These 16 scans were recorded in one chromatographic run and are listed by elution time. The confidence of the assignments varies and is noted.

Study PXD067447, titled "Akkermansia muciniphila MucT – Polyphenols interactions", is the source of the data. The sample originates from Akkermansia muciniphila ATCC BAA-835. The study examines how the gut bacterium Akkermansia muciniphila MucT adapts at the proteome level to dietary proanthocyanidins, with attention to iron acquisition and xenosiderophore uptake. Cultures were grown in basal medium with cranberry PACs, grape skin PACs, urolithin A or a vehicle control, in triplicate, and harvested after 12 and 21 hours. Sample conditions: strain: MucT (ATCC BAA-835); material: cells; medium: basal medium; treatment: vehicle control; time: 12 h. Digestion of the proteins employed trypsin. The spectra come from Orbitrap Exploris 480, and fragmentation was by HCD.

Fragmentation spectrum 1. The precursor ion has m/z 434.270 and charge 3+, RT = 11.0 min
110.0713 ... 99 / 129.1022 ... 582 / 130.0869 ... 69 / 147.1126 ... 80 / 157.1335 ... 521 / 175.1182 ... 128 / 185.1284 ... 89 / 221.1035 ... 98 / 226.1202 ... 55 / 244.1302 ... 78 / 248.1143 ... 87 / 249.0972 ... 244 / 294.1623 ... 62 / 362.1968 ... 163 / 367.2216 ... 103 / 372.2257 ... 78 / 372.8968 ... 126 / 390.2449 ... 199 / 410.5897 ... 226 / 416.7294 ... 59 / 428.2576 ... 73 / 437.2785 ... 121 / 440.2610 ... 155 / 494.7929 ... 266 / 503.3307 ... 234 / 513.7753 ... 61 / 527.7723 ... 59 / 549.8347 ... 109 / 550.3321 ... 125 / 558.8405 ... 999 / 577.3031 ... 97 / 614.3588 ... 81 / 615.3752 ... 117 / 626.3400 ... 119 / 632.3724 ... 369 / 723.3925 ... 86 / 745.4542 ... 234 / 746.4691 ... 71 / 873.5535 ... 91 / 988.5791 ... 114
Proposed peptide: ALKDKIELSKR
How sure: 0.99
Marked peaks:
- 157.1335: a(2)
- 175.1182: y(1)
- 185.1284: b(2)
- 244.1302: internal KD
- 372.2257: internal KDK
- 372.8968: y(9)^3
- 390.2449: y(3)
- 410.5897: y(10)^3
- 437.2785: y(7)^2
- 494.7929: y(8)^2
- 503.3307: y(4)
- 549.8347: y(9)-H2O^2
- 550.3321: y(9)-NH3^2
- 558.8405: y(9)^2
- 614.3588: y(5)-H2O
- 615.3752: y(10)^2
- 632.3724: y(5)
- 745.4542: y(6)
- 873.5535: y(7)
- 988.5791: y(8)

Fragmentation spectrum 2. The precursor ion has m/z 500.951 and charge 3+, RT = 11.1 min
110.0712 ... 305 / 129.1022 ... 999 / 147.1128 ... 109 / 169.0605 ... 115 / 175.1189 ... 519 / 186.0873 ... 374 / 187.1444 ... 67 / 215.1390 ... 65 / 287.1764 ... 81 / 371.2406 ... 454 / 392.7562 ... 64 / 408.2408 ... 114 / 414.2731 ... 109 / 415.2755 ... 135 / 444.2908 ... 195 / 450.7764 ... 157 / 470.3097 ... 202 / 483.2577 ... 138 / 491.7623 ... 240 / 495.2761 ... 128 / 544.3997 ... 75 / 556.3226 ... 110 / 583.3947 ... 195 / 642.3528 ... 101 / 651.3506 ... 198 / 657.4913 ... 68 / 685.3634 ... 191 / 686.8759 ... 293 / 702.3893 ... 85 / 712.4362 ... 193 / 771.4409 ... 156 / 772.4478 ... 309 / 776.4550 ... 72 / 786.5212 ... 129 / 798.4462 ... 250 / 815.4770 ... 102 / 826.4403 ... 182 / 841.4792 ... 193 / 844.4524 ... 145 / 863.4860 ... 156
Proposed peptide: KAGTSSKEELVPVR
How sure: 0.99
Marked peaks:
- 175.1189: y(1)
- 371.2406: y(3)
- 470.3097: y(4)
- 495.2761: parent-NH3^3
- 583.3947: y(5)
- 642.3528: b(7)-H2O
- 686.8759: y(13)^2
- 712.4362: y(6)
- 841.4792: y(7)

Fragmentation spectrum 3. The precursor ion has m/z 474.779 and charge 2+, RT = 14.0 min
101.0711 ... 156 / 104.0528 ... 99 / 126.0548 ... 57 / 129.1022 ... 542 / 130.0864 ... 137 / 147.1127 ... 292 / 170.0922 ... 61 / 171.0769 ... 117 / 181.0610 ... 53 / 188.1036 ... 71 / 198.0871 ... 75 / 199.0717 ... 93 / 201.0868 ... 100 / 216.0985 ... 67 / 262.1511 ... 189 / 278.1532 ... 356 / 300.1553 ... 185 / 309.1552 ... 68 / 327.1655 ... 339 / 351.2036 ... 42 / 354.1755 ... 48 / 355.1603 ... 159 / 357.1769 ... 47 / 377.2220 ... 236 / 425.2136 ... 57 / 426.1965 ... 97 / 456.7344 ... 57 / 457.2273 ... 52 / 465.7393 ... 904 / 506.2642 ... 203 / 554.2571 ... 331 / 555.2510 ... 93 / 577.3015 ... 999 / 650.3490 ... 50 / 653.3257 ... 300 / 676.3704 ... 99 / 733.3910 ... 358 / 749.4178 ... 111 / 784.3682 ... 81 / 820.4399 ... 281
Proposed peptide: KAVEVAFGK
How sure: 0.90
Marked peaks:
- 129.1022: y(1)-H2O
- 130.0864: y(1)-NH3
- 147.1127: y(1)
- 351.2036: y(3)
- 650.3490: y(6)
- 749.4178: y(7)

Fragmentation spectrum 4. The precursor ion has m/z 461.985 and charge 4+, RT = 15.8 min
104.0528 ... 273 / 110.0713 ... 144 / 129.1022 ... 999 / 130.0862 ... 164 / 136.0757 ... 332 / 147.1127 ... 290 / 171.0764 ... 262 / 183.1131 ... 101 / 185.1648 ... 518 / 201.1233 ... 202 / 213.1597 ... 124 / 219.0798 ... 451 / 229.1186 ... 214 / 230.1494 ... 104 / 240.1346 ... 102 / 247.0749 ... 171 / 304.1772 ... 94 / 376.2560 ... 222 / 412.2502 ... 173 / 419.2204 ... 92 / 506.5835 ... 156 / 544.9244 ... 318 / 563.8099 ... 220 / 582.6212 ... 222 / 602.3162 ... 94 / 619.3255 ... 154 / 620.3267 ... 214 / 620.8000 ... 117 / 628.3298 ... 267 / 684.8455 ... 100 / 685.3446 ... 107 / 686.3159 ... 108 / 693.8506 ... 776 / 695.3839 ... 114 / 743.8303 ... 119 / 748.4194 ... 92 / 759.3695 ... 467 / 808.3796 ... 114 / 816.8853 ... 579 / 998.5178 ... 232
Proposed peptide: VLDMMEKSYKEDTKK
How sure: 0.99
Marked peaks:
- 104.0528: immonium M
- 129.1022: y(1)-H2O
- 130.0862: y(1)-NH3
- 136.0757: immonium Y
- 147.1127: y(1)
- 185.1648: a(2)
- 201.1233: internal LD-CO
- 213.1597: b(2)
- 219.0798: internal DM-CO
- 229.1186: internal LD
- 230.1494: internal TK
- 247.0749: internal DM
- 376.2560: y(3)
- 419.2204: y(10)^3
- 506.5835: y(12)^3
- 544.9244: y(13)^3
- 563.8099: y(9)^2
- 582.6212: y(14)^3
- 602.3162: y(5)-H2O
- 619.3255: y(10)-H2O^2
- 620.3267: y(5)
- 628.3298: y(10)^2
- 684.8455: y(11)-H2O^2
- 685.3446: y(11)-NH3^2
- 693.8506: y(11)^2
- 748.4194: y(6)
- 759.3695: y(12)^2
- 808.3796: y(13)-NH3^2
- 816.8853: y(13)^2
- 998.5178: y(8)

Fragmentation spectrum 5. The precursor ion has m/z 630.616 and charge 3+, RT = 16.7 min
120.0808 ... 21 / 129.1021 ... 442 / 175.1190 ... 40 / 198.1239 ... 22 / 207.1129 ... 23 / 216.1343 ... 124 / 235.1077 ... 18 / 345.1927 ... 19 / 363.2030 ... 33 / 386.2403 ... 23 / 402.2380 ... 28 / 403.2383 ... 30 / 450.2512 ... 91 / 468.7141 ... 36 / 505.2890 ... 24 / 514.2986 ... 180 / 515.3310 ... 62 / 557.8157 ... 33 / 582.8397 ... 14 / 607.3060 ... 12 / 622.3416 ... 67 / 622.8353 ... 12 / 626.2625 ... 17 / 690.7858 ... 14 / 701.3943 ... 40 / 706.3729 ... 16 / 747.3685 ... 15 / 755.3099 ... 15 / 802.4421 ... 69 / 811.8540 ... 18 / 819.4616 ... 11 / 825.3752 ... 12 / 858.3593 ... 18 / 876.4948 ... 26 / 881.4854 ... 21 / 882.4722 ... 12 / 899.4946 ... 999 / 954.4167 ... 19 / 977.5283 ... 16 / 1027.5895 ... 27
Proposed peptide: [Gln->pyro-Glu]-QRIEEGEEMREESER
How sure: 0.90
Marked peaks:
- 175.1190: y(1)
- 468.7141: y(7)^2
- 626.2625: y(10)^2
- 690.7858: y(11)^2
- 755.3099: y(12)^2
- 811.8540: y(13)^2
- 825.3752: b(7)
- 858.3593: b(14)^2
- 954.4167: b(8)
Apparently also in the isolation window: FSKPTADLVQR, charge 2, m/z 631.35; its peaks: b(2) 235.1077, b(3) 363.2030, y(4) 515.3310, y(6) 701.3943, b(7) 747.3685, y(7) 802.4421, y(8) 899.4946, y(9) 1027.5895

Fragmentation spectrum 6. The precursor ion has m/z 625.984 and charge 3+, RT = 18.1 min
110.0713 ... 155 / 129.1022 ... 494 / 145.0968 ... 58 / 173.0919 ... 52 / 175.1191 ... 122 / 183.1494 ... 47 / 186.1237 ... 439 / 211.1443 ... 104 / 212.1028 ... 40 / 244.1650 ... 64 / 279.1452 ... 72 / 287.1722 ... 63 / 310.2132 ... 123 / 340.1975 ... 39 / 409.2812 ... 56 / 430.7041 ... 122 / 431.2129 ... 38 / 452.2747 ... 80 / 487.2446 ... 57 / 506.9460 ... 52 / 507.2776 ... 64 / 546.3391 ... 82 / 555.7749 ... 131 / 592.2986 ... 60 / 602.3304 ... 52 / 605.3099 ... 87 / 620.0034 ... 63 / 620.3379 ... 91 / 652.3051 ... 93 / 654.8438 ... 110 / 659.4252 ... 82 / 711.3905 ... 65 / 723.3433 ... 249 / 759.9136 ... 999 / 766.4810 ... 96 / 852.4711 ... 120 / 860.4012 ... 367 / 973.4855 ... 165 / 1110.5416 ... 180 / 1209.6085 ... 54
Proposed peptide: TPEYKDFLGEHKGAQR
How sure: 0.60
Marked peaks:
- 110.0713: immonium H
- 175.1191: y(1)
- 592.2986: y(15)^3
- 723.3433: b(12)^2
Apparently also in the isolation window: ATGKPLVVHLHASQFDR, charge 3, m/z 626.01; its peaks: b(2) 173.0919, y(5) 652.3051, b(8) 766.4810, y(7) 860.4012, y(8) 973.4855, y(9) 1110.5416, y(10) 1209.6085

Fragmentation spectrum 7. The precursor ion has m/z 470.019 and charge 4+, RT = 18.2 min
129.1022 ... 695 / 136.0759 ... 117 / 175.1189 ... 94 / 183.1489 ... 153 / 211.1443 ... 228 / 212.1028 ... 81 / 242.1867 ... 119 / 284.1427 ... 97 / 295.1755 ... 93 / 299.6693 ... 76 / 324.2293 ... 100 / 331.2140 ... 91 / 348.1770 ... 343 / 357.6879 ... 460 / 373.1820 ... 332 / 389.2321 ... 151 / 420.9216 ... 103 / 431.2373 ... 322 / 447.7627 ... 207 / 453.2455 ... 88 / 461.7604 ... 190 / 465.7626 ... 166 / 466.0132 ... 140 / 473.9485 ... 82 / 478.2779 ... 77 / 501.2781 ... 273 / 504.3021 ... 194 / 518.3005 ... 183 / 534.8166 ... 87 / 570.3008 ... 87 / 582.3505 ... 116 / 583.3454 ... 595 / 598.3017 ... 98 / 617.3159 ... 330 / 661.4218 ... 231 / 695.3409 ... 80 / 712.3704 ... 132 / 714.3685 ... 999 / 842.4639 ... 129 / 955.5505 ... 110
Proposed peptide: RTDKPNPLLKPWQQR
How sure: 0.99
Marked peaks:
- 175.1189: y(1)
- 183.1489: internal PL-CO
- 211.1443: internal PL
- 212.1028: internal PN
- 242.1867: internal LK
- 299.6693: b(5)^2
- 324.2293: internal PLL
- 348.1770: b(6)-NH3^2
- 357.6879: y(5)^2
- 373.1820: b(3)
- 389.2321: y(9)^3
- 420.9216: b(11)^3
- 431.2373: y(3)
- 453.2455: b(8)-NH3^2
- 461.7604: b(8)^2
- 465.7626: parent-NH3^4
- 466.0132: parent-NH3^4 13C
- 478.2779: y(7)^2
- 501.2781: b(4)
- 518.3005: b(9)^2
- 534.8166: y(8)^2
- 582.3505: b(10)^2
- 583.3454: y(9)^2
- 617.3159: y(4)
- 695.3409: b(6)-NH3
- 712.3704: b(6)
- 714.3685: y(5)
- 842.4639: y(6)
- 955.5505: y(7)

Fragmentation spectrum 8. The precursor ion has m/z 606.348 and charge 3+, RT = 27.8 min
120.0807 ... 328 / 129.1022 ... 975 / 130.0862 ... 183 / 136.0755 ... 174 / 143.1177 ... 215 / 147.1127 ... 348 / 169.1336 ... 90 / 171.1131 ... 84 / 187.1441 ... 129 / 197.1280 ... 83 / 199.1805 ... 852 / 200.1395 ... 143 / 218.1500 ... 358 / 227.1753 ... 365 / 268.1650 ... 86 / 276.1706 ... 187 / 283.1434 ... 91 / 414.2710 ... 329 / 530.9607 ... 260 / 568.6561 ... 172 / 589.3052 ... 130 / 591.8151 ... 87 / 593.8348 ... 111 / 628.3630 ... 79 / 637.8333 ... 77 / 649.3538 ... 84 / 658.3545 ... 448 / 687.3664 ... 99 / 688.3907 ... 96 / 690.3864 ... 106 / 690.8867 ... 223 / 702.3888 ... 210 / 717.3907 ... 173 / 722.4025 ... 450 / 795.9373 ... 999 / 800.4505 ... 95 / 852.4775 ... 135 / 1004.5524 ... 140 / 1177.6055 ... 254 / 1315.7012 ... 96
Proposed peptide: IIFKETMDRIGVPVAK
How sure: 0.99
Marked peaks:
- 120.0807: immonium F
- 129.1022: y(1)-H2O
- 130.0862: y(1)-NH3
- 143.1177: internal IG-CO
- 147.1127: y(1)
- 169.1336: internal VP-CO
- 171.1131: internal IG
- 197.1280: internal VP
- 199.1805: a(2)
- 200.1395: y(2)-H2O
- 218.1500: y(2)
- 227.1753: b(2)
- 268.1650: internal PVA
- 276.1706: internal FK
- 414.2710: y(4)
- 530.9607: y(14)^3
- 568.6561: y(15)^3
- 593.8348: y(11)^2
- 649.3538: y(12)-H2O^2
- 658.3545: y(12)^2
- 702.3888: b(12)^2
- 722.4025: y(13)^2
- 795.9373: y(14)^2
- 800.4505: b(14)^2
- 852.4775: y(15)^2
- 1315.7012: y(12)

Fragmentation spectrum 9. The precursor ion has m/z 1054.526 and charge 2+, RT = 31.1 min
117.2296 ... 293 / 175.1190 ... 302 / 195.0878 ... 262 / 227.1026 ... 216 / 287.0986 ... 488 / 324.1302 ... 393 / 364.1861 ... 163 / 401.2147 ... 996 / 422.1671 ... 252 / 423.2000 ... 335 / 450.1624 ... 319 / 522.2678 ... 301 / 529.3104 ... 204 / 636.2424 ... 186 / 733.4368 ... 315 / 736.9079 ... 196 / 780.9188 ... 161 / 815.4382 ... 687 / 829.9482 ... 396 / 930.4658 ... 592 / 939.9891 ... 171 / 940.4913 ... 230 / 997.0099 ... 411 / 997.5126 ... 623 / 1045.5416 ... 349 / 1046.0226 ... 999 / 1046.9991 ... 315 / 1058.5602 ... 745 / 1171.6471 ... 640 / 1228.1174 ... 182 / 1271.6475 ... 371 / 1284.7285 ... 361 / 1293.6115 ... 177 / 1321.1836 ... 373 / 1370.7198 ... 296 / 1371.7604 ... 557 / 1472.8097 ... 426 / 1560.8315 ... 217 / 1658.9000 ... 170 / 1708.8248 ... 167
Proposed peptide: DNGYWTSLLKDSQAKPER
How sure: 0.99
Marked peaks:
- 175.1190: y(1)
- 227.1026: internal PE
- 287.0986: b(3)
- 401.2147: y(3)
- 422.1671: a(4)
- 450.1624: b(4)
- 529.3104: y(4)
- 636.2424: b(5)
- 736.9079: y(13)^2
- 815.4382: y(7)
- 829.9482: y(14)^2
- 930.4658: y(8)
- 939.9891: y(16)^2
- 940.4913: y(16)^2 13C
- 997.0099: y(17)^2
- 997.5126: y(17)^2 13C
- 1058.5602: y(9)
- 1171.6471: y(10)
- 1284.7285: y(11)
- 1293.6115: b(11)
- 1371.7604: y(12)
- 1472.8097: y(13)
- 1658.9000: y(14)

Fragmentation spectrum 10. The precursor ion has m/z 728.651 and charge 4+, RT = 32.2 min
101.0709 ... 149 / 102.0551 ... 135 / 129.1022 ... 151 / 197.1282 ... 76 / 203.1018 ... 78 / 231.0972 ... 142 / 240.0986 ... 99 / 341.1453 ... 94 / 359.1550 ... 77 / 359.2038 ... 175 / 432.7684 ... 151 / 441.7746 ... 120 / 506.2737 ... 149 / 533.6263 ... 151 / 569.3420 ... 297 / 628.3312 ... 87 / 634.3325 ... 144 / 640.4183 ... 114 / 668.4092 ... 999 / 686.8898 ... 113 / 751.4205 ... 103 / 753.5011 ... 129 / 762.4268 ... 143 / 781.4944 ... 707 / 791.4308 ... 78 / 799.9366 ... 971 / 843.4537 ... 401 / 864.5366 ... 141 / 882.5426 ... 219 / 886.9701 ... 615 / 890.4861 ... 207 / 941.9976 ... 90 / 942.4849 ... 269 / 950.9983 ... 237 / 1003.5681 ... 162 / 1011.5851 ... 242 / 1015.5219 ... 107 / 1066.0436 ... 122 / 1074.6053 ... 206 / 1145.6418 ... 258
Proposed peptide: IRDALVITEQSSPENLAALQKQFPSR
How sure: 0.99
Marked peaks:
- 101.0709: immonium Q
- 102.0551: immonium E
- 203.1018: internal TE-CO
- 231.0972: internal TE
- 341.1453: internal PEN
- 359.1550: internal TEQ
- 359.2038: y(3)
- 432.7684: b(8)-H2O^2
- 441.7746: b(8)^2
- 506.2737: y(4)
- 533.6263: y(14)^3
- 569.3420: b(5)
- 634.3325: y(5)
- 640.4183: a(6)
- 668.4092: b(6)
- 686.8898: y(12)^2
- 753.5011: a(7)
- 762.4268: y(6)
- 781.4944: b(7)
- 791.4308: y(14)-NH3^2
- 799.9366: y(14)^2
- 843.4537: y(15)^2
- 864.5366: b(8)-H2O
- 882.5426: b(8)
- 886.9701: y(16)^2
- 890.4861: y(7)
- 941.9976: y(17)-H2O^2
- 942.4849: y(17)-NH3^2
- 950.9983: y(17)^2
- 1003.5681: y(8)
- 1011.5851: b(9)
- 1015.5219: y(18)^2
- 1066.0436: y(19)^2
- 1074.6053: y(9)
- 1145.6418: y(10)

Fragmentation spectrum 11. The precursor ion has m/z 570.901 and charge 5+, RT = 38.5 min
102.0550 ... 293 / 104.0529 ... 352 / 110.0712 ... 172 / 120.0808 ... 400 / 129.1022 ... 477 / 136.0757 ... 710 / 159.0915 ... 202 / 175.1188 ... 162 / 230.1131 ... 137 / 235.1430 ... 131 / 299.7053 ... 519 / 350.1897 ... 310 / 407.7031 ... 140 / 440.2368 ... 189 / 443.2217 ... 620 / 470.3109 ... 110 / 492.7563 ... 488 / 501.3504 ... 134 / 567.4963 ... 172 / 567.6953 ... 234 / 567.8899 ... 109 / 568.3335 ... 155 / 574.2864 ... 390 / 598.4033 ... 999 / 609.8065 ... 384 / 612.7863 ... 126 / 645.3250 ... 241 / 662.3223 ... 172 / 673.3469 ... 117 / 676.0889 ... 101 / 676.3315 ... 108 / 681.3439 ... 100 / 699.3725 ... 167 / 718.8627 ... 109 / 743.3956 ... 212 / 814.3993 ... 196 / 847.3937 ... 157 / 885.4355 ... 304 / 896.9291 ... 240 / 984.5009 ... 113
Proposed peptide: TQLKEQGMEDKFEEVFAEIPVVRK
How sure: 0.60
Marked peaks:
- 102.0550: immonium E
- 104.0529: immonium M
- 120.0808: immonium F
- 129.1022: y(1)-H2O
- 230.1131: b(2)
- 299.7053: y(5)^2
- 443.2217: internal KEQG
- 501.3504: y(4)
- 567.4963: parent-NH3^5
- 567.6953: parent-NH3^5 13C
- 598.4033: y(5)
- 847.3937: b(14)^2
- 896.9291: b(15)^2

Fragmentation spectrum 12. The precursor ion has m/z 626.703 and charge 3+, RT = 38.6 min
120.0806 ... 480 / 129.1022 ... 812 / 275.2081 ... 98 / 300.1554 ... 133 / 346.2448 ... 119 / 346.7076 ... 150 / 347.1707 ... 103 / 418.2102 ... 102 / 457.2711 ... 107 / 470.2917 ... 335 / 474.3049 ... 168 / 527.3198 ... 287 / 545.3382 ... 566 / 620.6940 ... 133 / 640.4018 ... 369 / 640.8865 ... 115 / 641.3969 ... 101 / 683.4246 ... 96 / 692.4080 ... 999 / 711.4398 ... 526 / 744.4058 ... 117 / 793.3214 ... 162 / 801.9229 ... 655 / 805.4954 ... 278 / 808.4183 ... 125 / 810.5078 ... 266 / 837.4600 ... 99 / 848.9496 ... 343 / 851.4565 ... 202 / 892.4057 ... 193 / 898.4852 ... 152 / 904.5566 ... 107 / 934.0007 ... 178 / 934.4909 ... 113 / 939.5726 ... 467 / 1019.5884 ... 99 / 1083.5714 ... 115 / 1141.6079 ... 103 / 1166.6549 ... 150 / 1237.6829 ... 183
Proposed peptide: QPVSSVDLLPALLKANGR
How sure: 0.60
Marked peaks:
- 470.2917: y(9)^2
- 620.6940: parent-H2O^3
- 640.8865: y(12)^2
- 808.4183: b(8)-H2O
- 939.5726: y(9)
Apparently also in the isolation window: KVLADLAVSDEKAFDVIFAQAKK, charge 4, m/z 627.36; its peaks: y(2) 275.2081, y(3) 346.2448, y(4) 474.3049, b(5) 527.3198, y(5) 545.3382, b(6) 640.4018, y(6) 692.4080, b(7) 711.4398, y(7) 805.4954, b(8) 810.5078, y(8) 904.5566, y(9) 1019.5884, b(11) 1141.6079, y(10) 1166.6549

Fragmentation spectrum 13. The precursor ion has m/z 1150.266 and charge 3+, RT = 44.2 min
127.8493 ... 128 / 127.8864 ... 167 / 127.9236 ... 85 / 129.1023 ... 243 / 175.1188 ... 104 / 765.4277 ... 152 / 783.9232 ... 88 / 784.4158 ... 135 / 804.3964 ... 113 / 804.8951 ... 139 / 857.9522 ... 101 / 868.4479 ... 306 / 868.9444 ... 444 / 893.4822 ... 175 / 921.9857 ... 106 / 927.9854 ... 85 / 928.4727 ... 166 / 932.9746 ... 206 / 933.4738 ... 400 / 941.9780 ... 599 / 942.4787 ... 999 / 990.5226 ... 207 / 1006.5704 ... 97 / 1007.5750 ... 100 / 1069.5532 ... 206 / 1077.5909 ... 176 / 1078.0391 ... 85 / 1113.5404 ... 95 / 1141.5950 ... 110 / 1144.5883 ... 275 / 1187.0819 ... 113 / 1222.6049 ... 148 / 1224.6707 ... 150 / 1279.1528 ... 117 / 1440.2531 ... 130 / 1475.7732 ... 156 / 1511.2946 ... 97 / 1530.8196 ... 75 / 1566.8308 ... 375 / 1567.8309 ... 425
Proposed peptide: KDNAAAGAFYRELAEKFPSSAFALQSGGYLLR
How sure: 0.90
Marked peaks:
- 175.1188: y(1)
- 765.4277: y(7)
- 783.9232: y(15)^2
- 804.3964: b(15)^2
- 804.8951: b(15)^2 13C
- 868.4479: b(16)^2
- 868.9444: b(16)^2 13C
- 893.4822: y(8)
- 932.9746: b(17)-H2O^2
- 933.4738: b(17)-NH3^2
- 941.9780: b(17)^2
- 942.4787: b(17)^2 13C
- 1006.5704: y(9)
- 1007.5750: y(9) 13C
- 1069.5532: y(20)-NH3^2
- 1077.5909: y(10)
- 1144.5883: parent-NH3^3
- 1224.6707: y(11)
- 1566.8308: y(15)
- 1567.8309: y(15) 13C

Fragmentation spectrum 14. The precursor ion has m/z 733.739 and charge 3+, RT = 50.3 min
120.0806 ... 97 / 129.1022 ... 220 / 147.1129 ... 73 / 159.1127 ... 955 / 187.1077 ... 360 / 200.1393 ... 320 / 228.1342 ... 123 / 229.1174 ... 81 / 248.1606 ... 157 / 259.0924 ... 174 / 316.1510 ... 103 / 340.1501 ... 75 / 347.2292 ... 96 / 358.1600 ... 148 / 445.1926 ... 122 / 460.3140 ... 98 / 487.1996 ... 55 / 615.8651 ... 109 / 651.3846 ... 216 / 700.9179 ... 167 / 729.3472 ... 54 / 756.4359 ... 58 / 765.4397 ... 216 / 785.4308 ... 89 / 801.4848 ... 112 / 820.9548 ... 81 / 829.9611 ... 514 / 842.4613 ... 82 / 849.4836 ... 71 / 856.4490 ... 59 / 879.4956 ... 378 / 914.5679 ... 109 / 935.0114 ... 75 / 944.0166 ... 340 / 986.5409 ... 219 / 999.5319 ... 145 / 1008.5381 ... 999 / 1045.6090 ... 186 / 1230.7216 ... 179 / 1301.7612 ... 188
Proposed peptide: NLSTTLGWNLIHGGLLGSFAK
How sure: 0.90
Marked peaks:
- 120.0806: immonium F
- 129.1022: y(1)-H2O
- 147.1129: y(1)
- 200.1393: a(2)
- 228.1342: b(2)
- 785.4308: y(15)^2
- 849.4836: y(9)
- 986.5409: y(10)
Apparently also in the isolation window: SVEEVEEVAGKMLNQVLVTK, charge 3, m/z 734.73; its peaks: b(2) 187.1077, y(2) 248.1606, b(3) 316.1510, y(3) 347.2292, b(4) 445.1926, y(4) 460.3140, y(7) 801.4848, y(8) 914.5679, y(9) 1045.6090, y(11) 1230.7216, y(12) 1301.7612

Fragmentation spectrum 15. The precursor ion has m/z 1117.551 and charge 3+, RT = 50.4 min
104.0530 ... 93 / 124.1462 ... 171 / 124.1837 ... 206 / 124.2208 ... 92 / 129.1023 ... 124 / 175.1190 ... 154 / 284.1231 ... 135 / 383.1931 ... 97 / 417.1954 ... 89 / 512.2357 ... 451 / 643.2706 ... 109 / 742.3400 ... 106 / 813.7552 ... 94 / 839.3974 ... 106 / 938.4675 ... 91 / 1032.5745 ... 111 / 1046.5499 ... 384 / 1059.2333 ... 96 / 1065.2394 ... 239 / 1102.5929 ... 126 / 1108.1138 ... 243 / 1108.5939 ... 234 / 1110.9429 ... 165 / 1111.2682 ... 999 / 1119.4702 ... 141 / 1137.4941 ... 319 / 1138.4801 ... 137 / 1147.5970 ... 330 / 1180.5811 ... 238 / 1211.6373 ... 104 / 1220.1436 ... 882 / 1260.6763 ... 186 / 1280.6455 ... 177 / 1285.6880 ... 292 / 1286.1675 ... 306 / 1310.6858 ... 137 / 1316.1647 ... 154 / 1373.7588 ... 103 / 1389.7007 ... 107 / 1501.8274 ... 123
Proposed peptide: LSDEQFASISNAYGTDARDVFELTKAFAQR
How sure: 0.60
Marked peaks:
- 175.1190: y(1)
- 1180.5811: y(21)^2
- 1280.6455: y(23)^2
- 1316.1647: y(24)^2
- 1389.7007: y(25)^2

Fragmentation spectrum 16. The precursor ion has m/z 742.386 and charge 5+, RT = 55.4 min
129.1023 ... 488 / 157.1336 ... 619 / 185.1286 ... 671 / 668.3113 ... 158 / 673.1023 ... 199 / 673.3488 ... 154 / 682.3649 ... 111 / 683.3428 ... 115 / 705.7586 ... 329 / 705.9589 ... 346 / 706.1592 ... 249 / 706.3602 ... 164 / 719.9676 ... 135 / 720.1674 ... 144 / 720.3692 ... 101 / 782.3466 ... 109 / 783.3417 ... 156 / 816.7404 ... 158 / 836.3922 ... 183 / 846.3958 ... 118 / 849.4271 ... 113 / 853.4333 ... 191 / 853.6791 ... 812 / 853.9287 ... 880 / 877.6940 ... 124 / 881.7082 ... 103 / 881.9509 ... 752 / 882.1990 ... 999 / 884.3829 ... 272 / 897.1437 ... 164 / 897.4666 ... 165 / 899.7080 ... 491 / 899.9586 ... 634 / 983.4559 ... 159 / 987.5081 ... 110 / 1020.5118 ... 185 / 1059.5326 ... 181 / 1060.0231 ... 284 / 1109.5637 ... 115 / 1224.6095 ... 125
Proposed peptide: IAIGADHAGVDLKETVAELLKAWGHEVTDMGTMTK
How sure: 0.90
Marked peaks:
- 129.1023: y(1)-H2O
- 157.1336: a(2)
- 185.1286: b(2)
- 668.3113: y(6)
- 782.3466: y(14)^2
- 783.3417: y(7)
- 846.3958: y(15)^2
- 884.3829: y(8)
- 983.4559: y(9)
- 1020.5118: b(11)
- 1059.5326: y(19)^2